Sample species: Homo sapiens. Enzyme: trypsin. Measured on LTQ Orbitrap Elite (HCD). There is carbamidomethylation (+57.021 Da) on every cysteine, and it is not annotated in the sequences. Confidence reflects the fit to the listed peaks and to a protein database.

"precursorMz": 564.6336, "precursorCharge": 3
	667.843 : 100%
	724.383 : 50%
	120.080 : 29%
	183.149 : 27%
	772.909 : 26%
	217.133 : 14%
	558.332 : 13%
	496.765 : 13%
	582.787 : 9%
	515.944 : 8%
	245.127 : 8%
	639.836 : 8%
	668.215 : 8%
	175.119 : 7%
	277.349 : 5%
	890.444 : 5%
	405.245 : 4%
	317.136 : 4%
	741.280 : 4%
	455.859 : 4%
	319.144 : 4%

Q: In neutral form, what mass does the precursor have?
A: Result 1690.879 Da; calc: (m/z − 1.00728) × 3.

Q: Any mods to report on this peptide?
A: Modifications to report: none.

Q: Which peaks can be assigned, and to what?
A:
y1	175.119
y5	558.332
y8++	496.765
y10++	582.787
y12++	667.843
y13++	724.383
y14++	772.909
b2	245.127
a2	217.133
F immonium	120.080

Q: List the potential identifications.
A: FPIGIGDRYDAAQLR
ID confidence: 99%

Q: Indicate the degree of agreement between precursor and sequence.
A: The mass error is -0.1 ppm, as the calculated m/z is 564.6336.